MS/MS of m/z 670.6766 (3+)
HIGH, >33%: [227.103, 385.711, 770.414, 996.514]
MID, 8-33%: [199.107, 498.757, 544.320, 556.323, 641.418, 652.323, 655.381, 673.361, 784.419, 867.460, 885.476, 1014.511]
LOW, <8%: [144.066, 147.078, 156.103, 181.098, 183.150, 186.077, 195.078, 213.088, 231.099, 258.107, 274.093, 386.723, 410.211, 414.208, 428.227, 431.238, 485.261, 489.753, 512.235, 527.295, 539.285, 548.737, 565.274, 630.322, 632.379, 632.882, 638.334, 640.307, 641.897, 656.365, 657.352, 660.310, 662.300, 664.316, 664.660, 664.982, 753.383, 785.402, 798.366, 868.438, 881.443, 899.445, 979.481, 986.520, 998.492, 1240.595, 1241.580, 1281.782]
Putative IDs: {"KVEQAVETEPEPELRQQ": "high, 99%"}
Formula: C85H140N24O32
Intensity explained: 75%
Backbone bonds with an ion: 11 of 16
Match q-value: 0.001
Source protein: Apolipoprotein E (APOE, P02649)
Protein positions: 19-35
Taxon: Homo sapiens
Order taken from the database: K1-V6
Ion assignments: 147.078: y1, 199.107: internal EP-CO, 213.088: internal ET-H2O, 227.103: internal EP, 231.099: internal ET, 258.107: y2-NH3, 385.711: y6++, 414.208: y3-NH3, 431.238: y3, 489.753: y8-H2O++, 498.757: y8++, 527.295: y4-NH3, 539.285: b5-NH3, 544.320: y4, 655.381: b6, 664.660: p-H2O+++, 673.361: y5, 753.383: y6-NH3, 770.414: y6, 784.419: b7, 867.460: b8-H2O, 868.438: b15++, 881.443: y7-H2O, 885.476: b8, 899.445: y7, 979.481: y8-NH3, 986.520: a9, 996.514: y8, 1014.511: b9, 1240.595: b11

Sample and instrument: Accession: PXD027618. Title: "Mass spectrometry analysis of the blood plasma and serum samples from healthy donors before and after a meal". This sample is of Homo sapiens origin. Sample details: material: blood serum; clinical group: healthy; extract: endogenous peptides (below 10 kDa ultrafiltrate, C18 desalted). Sample preparation did not include digestion with a protease. Run on Q Exactive HF.